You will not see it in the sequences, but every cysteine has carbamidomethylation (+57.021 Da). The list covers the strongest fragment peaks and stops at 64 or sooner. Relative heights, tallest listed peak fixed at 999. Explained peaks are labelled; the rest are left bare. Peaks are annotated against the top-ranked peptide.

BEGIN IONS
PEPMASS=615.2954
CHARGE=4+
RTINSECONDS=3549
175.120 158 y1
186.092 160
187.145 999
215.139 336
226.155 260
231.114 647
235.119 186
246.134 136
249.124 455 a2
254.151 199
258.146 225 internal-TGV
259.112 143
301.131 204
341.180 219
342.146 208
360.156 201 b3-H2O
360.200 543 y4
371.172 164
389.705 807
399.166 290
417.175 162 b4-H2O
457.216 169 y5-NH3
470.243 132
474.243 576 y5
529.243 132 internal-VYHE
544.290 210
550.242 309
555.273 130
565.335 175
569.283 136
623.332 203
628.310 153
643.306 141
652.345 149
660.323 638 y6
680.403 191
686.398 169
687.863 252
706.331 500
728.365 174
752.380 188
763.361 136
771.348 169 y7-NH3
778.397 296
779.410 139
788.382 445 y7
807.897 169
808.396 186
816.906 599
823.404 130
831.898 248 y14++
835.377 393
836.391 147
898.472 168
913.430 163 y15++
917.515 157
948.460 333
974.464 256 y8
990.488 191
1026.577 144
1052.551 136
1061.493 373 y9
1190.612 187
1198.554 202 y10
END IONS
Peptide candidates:
- EFTGVVYHEVVHSWQWNGAGR (prob. 0.99)
Chemical formula: C113H156N32O31
Share of listed intensity explained: 30%
Bonds covered: 10 of 20
Precursor neutral mass: 2457.152 Da

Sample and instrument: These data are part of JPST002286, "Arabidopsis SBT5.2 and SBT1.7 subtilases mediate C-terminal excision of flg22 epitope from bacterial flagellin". Sample conditions: organism: Arabidopsis thaliana; strain: Columbia; material: submerged culture medium; genotype: wild type; medium: B5 liquid medium with 1% sucrose; extract: Lys-C/trypsin digest. The proteins were cleaved with trypsin. Instrument used: Q Exactive. Fragmentation used: HCD.